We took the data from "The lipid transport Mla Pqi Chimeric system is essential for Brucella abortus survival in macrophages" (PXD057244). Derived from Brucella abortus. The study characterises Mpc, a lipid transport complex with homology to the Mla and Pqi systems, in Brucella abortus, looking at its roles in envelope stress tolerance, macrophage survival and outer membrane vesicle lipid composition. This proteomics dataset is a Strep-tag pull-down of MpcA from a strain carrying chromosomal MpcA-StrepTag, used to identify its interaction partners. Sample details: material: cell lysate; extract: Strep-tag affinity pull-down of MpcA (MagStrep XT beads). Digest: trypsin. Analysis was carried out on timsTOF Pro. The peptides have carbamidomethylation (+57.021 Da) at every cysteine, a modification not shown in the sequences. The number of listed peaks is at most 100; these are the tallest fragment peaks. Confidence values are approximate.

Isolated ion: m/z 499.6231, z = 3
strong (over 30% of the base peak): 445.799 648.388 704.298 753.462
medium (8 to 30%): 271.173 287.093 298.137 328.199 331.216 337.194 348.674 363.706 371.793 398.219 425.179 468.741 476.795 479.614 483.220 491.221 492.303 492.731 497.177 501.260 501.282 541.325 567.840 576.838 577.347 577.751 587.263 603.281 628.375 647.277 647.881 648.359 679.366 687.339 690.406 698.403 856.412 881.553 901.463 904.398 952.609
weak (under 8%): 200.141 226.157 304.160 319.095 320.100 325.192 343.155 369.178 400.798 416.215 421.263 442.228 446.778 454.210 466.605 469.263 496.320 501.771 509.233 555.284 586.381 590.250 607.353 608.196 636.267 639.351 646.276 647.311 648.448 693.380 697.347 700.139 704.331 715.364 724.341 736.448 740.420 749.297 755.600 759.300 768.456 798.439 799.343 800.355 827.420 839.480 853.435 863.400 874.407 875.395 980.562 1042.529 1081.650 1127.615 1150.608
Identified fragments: [(753.46, "y8"), (881.55, "y9 +K"), (952.61, "y10 +A"), (476.80, "y10^2+"), (1081.65, "y11 +E"), (541.33, "y11^2+"), (576.84, "y12^2+ +A"), (647.88, "y14^2+ +AA"), (698.40, "y15^2+ +T"), (416.22, "b5"), (200.14, "y2-H2O"), (736.45, "y8-NH3"), (567.84, "y12-H2O^2+")]
Peptide call: TTAAAEAKPAAKAPAK (90%)
Formula: C65H113N19O21 | Calculated monoisotopic mass: 1495.8358 Da | Precursor mass error: +7.8 ppm | Bonds covered: 7 of 15 | Species: Brucella abortus | Neutral mass: 1495.847 Da